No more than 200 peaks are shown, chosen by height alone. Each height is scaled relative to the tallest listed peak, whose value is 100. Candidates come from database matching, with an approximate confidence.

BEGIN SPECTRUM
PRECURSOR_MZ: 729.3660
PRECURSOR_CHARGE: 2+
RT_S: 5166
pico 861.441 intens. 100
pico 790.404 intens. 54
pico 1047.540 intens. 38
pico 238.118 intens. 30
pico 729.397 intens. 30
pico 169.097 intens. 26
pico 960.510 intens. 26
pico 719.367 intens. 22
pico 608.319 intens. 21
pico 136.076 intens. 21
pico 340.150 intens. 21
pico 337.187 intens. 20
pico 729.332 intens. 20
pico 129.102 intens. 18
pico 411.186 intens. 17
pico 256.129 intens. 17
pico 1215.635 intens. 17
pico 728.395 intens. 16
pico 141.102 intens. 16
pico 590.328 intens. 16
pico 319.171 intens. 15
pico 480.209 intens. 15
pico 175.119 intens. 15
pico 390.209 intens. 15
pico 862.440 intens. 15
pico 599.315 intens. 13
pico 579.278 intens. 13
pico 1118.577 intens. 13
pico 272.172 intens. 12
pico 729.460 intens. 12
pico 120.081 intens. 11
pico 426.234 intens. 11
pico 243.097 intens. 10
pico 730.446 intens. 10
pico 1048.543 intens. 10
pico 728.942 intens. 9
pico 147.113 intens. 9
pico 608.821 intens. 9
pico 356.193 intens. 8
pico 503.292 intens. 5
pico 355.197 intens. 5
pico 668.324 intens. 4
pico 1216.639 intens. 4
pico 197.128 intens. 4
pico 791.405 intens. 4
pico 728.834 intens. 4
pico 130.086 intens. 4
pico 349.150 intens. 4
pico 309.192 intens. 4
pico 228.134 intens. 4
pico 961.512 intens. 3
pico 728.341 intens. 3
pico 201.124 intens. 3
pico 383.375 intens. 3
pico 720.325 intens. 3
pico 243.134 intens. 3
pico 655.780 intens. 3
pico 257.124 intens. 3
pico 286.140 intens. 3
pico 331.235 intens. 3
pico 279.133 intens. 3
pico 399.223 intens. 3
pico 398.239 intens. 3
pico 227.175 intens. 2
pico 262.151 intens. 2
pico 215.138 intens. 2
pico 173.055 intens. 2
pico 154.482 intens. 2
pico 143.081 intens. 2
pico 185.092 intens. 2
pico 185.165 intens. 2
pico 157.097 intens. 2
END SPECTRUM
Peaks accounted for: internal-PA-CO = 141.102; internal-AA = 143.081; internal-PA = 169.097; y(1) = 175.119; internal-SL = 201.124; internal-PAS-H2O = 238.118; b(2) = 243.097; internal-PAS = 256.129; y(2) = 262.151; y(3) = 319.171; b(3) = 340.150; internal-PASV = 355.197; y(4) = 390.209; b(4) = 411.186; internal-PASVA = 426.234; b(5)-H2O = 480.209; y(5) = 503.292; b(6)-H2O = 579.278; y(6) = 590.328; y(13)-H2O^2 = 599.315; y(13)^2 = 608.319; y(13)^2+i = 608.821; b(7) = 668.324; y(7) = 719.367; y(8) = 790.404; y(8)+i = 791.405; y(9) = 861.441; y(9)+i = 862.440; y(10) = 960.510; y(10)+i = 961.512; y(11) = 1047.540; y(11)+i = 1048.543; y(12) = 1118.577; y(13) = 1215.635; y(13)+i = 1216.639
Peptide candidates:
* [+42.0106]-AEPASVAAESLAGSR, firm
PTMs: acetylation on the N-terminus | Chemical formula: C60H100N18O24 | Theoretical neutral mass: 1456.7158 Da | Precursor error: +1.1 ppm | Explained intensity: 69% | Bonds covered: 13 of 14 | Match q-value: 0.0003 | Protein: Exosome complex component RRP40 (EXOSC3, Q9NQT5) | Position in protein: 2-16

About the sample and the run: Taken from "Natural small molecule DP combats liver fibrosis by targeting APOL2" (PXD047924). This one is from Homo sapiens. Sample conditions: strain: LX-2; material: hepatic stellate cells (live-cell labeling); comparison: 10 µM DP-PT probe versus no-probe control. The digest was prepared with trypsin. The measurements used Q Exactive as the mass spectrometer and HCD for fragmentation.